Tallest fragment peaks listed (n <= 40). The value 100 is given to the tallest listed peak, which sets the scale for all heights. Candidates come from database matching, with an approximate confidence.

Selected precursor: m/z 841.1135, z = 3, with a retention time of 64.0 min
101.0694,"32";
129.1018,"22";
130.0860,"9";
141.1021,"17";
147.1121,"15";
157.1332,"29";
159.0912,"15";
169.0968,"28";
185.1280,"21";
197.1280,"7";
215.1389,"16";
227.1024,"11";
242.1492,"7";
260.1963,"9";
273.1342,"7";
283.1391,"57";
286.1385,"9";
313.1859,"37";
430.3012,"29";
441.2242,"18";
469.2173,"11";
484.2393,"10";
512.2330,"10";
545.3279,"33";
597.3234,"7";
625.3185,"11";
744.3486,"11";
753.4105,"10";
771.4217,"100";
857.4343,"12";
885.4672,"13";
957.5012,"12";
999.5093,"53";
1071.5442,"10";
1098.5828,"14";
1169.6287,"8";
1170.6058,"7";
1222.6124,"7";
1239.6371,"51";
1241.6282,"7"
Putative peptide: ALQISDKENVALPANWPEN[Deamidated]GLIK [0.99]
Calculated monoisotopic mass: 2520.3224 Da; Explained intensity: 86%; Source protein: Peroxiredoxin (HMPREF9195_00992, A0AA87NME5); Protein positions: 159-181
Explained peaks: {"y7": 771.4217, "internal PAN": 283.1391, "b9": 999.5093, "y11": 1239.6371, "b3": 313.1859, "y5": 545.3279, "imm. Q": 101.0694, "a2": 157.1332, "y4": 430.3012, "internal PA": 169.0968, "y1-18": 129.1018, "b2": 185.1280, "internal PA-28": 141.1021, "y1": 147.1121, "imm. W": 159.0912, "b10": 1098.5828, "b8": 885.4672, "y8": 957.5012, "internal PEN[Deamidated]GLI": 625.3185, "internal PANW": 469.2173, "internal PE": 227.1024, "y9": 1071.5442, "internal PEN[Deamidated]GL": 512.2330, "y7-18": 753.4105, "y2": 260.1963, "y1-17": 130.0860, "internal N[Deamidated]GL": 286.1385, "internal LQ": 242.1492, "y11-17": 1222.6124}

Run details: Conditions of this sample: material: cell pellet. Peptides were produced with trypsin as the protease. Source instrument: Q Exactive.